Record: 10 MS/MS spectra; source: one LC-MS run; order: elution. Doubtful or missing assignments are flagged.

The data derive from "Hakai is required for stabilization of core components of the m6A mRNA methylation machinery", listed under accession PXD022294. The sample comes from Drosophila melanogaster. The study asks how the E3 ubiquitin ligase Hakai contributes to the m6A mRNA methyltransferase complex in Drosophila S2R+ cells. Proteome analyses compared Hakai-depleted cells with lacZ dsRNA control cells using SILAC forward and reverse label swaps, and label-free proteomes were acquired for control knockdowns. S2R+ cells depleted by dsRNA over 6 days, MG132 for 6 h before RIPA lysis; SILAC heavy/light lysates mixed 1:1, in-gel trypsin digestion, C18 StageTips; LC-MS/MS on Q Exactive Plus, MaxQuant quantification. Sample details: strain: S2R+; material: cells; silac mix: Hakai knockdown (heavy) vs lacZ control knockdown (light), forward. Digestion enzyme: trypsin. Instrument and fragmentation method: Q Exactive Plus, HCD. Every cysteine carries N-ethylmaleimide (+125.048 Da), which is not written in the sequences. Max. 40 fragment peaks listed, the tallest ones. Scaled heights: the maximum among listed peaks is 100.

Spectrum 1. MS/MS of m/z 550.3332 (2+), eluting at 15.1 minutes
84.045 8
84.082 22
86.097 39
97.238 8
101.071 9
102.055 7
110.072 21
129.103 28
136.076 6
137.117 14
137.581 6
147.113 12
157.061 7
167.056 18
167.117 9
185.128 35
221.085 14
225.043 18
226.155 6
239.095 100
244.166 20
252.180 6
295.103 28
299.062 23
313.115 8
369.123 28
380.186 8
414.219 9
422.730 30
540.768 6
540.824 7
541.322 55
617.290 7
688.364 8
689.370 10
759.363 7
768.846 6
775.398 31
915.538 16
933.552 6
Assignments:
mz,ion
84.05,immonium E-H2O
86.10,immonium L/I
101.07,immonium Q
102.06,immonium E
167.12,y1-H2O
185.13,y1
541.32,prec-H2O(2+)
689.37,b5
915.54,b7
933.55,y7
Best candidate: R[Label:13C(6)15N(4)]K[Label:13C(6)15N(2)]EQELLR[Label:13C(6)15N(4)]
Match probability: 40%
Also possible: none of these, probability 60%

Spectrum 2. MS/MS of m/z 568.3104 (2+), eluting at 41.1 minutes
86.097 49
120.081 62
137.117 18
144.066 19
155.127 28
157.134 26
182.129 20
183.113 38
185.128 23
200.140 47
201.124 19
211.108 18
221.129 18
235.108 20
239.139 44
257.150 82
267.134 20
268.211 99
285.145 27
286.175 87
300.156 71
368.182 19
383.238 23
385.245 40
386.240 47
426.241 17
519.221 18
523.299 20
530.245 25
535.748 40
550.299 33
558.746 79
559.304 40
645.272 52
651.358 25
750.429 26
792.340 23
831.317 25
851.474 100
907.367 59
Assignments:
mz,ion
86.10,immonium L/I
144.07,a1
200.14,y2-H2O
201.12,y2-NH3
257.15,a2
267.13,b2-H2O
285.15,b2
368.18,b3-H2O
386.24,y4
426.24,y8(2+)
523.30,y5
559.30,prec-H2O(2+)
651.36,y6
750.43,y7
851.47,y8
Best candidate: [Acetyl]-EITVQHPAAK
Match probability: 25%
Also possible: none of these, probability 75%

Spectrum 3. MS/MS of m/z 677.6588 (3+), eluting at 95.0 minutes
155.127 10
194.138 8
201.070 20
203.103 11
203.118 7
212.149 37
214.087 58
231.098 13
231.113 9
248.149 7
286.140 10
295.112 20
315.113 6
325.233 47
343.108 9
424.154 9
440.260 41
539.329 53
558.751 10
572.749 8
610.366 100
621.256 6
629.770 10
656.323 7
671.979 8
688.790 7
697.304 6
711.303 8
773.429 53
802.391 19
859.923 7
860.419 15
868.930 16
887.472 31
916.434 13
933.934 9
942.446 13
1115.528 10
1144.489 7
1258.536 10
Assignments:
mz,ion
155.13,y1
194.14,y2-H2O
212.15,y2
231.11,b2-CH4SO
286.14,int. AVD
295.11,b2
315.11,int. NC-CO
325.23,y3
343.11,int. NC
424.15,b3
440.26,y4
539.33,y5
572.75,b8(2+)
610.37,y6
621.26,b9-NH3(2+)
629.77,b9(2+)
656.32,b5-NH3
671.98,prec-NH3(3+)
711.30,b10(2+)
773.43,y7
802.39,b6
859.92,y14-H2O(2+)
860.42,y14-NH3(2+)
868.93,y14(2+)
887.47,y8
916.43,b7
933.93,y15-NH3(2+)
942.45,y15(2+)
1115.53,y9
1144.49,b8
1258.54,b9
Best candidate: FM[Oxidation]EK[Label:13C(6)15N(2)]LENCNYAVDLGK[Label:13C(6)15N(2)]
Match probability: 99%

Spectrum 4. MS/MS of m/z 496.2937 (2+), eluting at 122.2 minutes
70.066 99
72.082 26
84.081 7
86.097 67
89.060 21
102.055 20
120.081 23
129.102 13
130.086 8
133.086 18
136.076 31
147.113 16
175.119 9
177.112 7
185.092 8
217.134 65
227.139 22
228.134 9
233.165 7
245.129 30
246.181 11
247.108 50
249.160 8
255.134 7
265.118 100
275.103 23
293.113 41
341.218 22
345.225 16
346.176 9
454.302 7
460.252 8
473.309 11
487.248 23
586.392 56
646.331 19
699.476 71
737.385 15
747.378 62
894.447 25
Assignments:
mz,ion
72.08,immonium V
84.08,immonium K-NH3
86.10,immonium L/I
102.06,a1
129.10,y1-H2O
130.09,y1-NH3
136.08,immonium Y
147.11,y1
228.13,int. LN
246.18,y2
265.12,a2
275.10,b2-H2O
293.11,b2
341.22,int. ILN
454.30,int. ILNI
473.31,y4
586.39,y5
699.48,y6
Best candidate: [Acetyl]-SYILNIVK
Match probability: 80%
Also possible: none of these, probability 20%

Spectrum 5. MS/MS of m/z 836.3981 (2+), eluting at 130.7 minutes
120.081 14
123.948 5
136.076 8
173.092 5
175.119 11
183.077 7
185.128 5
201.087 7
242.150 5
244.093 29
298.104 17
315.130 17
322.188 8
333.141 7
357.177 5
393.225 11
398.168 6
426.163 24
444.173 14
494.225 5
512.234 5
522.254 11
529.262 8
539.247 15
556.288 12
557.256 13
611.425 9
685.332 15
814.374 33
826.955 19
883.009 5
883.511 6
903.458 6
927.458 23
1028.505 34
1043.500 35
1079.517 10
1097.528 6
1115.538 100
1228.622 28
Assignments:
mz,ion
120.08,immonium F
136.08,immonium Y
173.09,a2
175.12,y1
183.08,b2-H2O
201.09,b2
242.15,int. QL
244.09,int. DQ
298.10,b3-H2O
315.13,int. ADQ
322.19,y2
357.18,int. DQL
393.23,y3
426.16,b4-H2O
444.17,b4
529.26,a5
539.25,b5-H2O
556.29,y4
557.26,b5
685.33,y5
814.37,y6
927.46,y7
1028.51,y8
1097.53,y9-H2O
1115.54,y9
1228.62,y10
Best candidate: EADQLSTLEQ[Deamidated]YAFR
Match probability: 99%

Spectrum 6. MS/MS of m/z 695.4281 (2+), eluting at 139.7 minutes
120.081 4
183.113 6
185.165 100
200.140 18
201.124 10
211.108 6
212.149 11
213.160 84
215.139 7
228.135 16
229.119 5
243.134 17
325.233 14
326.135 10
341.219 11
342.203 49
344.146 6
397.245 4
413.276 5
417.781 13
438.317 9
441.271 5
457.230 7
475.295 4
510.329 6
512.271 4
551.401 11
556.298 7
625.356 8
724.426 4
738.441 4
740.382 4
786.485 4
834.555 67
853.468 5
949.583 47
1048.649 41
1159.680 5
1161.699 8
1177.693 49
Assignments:
mz,ion
185.17,a2
201.12,int. EV-CO
211.11,int. EV-H2O
212.15,y2
213.16,b2
215.14,int. LE-CO
229.12,int. EV
243.13,int. LE
325.23,y3
326.14,int. EVD-H2O
342.20,b3
344.15,int. EVD
397.25,int. PSVL
413.28,a4
417.78,y8(2+)
438.32,y4
441.27,b4
457.23,int. LEVD
475.30,y9(2+)
510.33,int. PSVLI
551.40,y5
556.30,b5
740.38,b7
834.56,y8
949.58,y9
1048.65,y10
1159.68,y11-H2O
1177.69,y11
Best candidate: VLEVDPSVLILGK[Label:13C(6)15N(2)]
Match probability: 99%

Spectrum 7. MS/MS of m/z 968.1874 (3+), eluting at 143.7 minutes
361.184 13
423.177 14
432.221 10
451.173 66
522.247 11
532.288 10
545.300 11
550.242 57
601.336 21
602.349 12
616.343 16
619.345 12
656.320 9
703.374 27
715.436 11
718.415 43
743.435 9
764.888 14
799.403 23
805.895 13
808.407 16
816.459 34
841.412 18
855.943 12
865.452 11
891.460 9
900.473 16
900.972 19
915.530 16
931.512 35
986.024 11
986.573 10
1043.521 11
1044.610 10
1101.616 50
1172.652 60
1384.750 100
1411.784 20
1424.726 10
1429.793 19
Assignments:
mz,ion
602.35,y6
715.44,y7
764.89,b14(2+)
799.40,b15-H2O(2+)
808.41,b15(2+)
855.94,b16-H2O(2+)
891.46,b17-H2O(2+)
900.47,b17(2+)
900.97,b17(2+) isotope
931.51,y9
1101.62,y11
1172.65,y12
1411.78,y15-H2O
1429.79,y15
Best candidate: ALQNDKTHLSSLYGSIAGLSELGGEVIK via the M+2 peak
Match probability: 90%

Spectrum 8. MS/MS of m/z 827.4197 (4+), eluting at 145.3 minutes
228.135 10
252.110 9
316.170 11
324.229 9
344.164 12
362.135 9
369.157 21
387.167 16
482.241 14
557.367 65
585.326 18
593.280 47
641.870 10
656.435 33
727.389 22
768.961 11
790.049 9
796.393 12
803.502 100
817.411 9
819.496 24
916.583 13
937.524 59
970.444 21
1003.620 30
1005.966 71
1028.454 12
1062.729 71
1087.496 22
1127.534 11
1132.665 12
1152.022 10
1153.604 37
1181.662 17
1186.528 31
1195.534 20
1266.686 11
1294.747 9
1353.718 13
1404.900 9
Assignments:
mz,ion
228.14,int. NI
324.23,int. IPL
557.37,y5
656.44,y6
796.39,b7
803.50,y7
916.58,y8
970.44,b17(2+)
1003.62,y9
1005.97,b18(2+)
1087.50,b19(2+)
1132.67,y10
1152.02,b20(2+)
1186.53,b21-H2O(2+)
1195.53,b21(2+)
Best candidate: GKYYAVNIPLRDGM[Oxidation]DDDAYESIFVPIISK via the M+1 peak
Match probability: 90%

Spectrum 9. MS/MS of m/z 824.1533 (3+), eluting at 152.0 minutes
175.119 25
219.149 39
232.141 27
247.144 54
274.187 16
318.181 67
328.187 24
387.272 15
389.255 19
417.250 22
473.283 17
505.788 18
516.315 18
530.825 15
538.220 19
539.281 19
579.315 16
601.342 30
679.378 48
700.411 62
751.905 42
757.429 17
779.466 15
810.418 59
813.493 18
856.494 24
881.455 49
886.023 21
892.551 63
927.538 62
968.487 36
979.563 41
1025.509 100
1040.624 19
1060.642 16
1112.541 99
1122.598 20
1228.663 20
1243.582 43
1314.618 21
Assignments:
mz,ion
175.12,y1
232.14,y2
473.28,y5
530.83,b10(2+)
539.28,int. PALEQ
601.34,y6
700.41,y7
779.47,b7
813.49,y8
886.02,b16(2+)
892.55,b8
927.54,y9
1040.62,y10
1060.64,b10
Best candidate: [Delta:H(2)C(2)]-LAEKPTIIPALEQLNIVQAAVGR
Match probability: 70%
Also possible: none of these, probability 30%

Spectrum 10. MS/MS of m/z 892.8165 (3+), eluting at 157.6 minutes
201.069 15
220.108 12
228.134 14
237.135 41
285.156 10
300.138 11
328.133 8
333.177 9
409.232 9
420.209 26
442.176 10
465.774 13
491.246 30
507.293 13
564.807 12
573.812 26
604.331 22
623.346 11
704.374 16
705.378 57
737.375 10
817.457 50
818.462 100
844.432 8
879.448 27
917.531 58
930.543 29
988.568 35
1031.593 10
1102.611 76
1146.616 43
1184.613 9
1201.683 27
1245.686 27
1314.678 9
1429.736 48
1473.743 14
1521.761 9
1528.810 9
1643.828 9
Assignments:
mz,ion
237.14,b2
285.16,int. VNA
300.14,int. VC-CO
328.13,int. VC
333.18,y3
409.23,b8(2+)
420.21,y4
442.18,int. CVN
465.77,b9(2+)
491.25,y5
507.29,b10-H2O(2+)
564.81,b11-H2O(2+)
573.81,b11(2+)
604.33,y6
623.35,b12(2+)
704.37,b7
705.38,y7
737.38,b13(2+)
817.46,b8
818.46,y8
879.45,b16(2+)
917.53,y9
930.54,b9
988.57,y10
1031.59,b10
1102.61,y11
1146.62,b11
1201.68,y12
1245.69,b12
1429.74,y13
1473.74,b13
1528.81,y14
1643.83,y15
Best candidate: VHPALADLLTDVCVNAVLTIASADK via the M+2 peak
Match probability: 99%